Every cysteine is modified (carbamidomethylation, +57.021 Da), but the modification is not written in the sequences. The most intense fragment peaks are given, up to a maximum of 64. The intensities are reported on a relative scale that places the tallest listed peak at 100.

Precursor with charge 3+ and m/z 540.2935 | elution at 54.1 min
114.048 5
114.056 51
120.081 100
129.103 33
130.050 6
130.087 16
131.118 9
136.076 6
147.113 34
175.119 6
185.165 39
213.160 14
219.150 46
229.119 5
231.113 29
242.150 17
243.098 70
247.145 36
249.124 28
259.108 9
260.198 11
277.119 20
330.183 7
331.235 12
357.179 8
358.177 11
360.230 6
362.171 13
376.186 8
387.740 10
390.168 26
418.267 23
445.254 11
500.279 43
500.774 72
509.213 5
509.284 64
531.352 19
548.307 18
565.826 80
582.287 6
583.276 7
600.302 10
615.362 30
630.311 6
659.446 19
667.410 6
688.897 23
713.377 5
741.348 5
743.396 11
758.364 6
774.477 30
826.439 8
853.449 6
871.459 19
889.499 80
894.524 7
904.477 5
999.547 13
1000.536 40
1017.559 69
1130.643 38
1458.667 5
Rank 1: [Acetyl]-AEFVIQDDKLSALK 99%
Precursor error: -1.7 ppm; Explained intensity: 86%; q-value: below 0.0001; Source protein: Levodione reductase (FUG_LOCUS331711, A0A2H3HNZ4); Measured neutral mass: 1617.859 Da; Stretches of unproven order: none
Identified fragments:
immonium F 120.081
y10(2+) 565.826
y8 889.499
y9-NH3(2+) 500.774
b2 243.098
y9 1017.559
y9(2+) 509.284
b1 114.056
internal FV-CO 219.150
y9-H2O(2+) 500.279
y9-NH3 1000.536
internal VI-CO 185.165
y10 1130.643
internal FV 247.145
y1 147.113
y1-H2O 129.103
y11(2+) 615.362
y7 774.477
internal EF-CO 249.124
b3 390.168
y4 418.267
y12(2+) 688.897
internal EF 277.119
y5 531.352
y6 659.446
internal IQ 242.150
y1-NH3 130.087
internal VI 213.160
y9-H2O 999.547
a3 362.171
y3 331.235
y2 260.198
internal EFV-H2O 358.177
y8(2+) 445.254
y7(2+) 387.740
internal EF-H2O 259.108
internal EFV 376.186
internal IQD 357.179
internal FVI 360.230

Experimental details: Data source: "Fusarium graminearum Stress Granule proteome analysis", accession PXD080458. Origin (species): Fusarium graminearum. The study characterises heat shock-induced stress granule-like structures in the wheat pathogen Fusarium graminearum, using purification followed by RNA-seq and proteomics. Proteins in the stress granule-enriched fraction were compared with whole-cell lysate under heat shock to find putative stress granule components, such as the mRNA export factor FgYra1. Sample details: extract: stress granule-enriched fraction. Proteins were digested with trypsin. Mass spectrometer used: Q Exactive.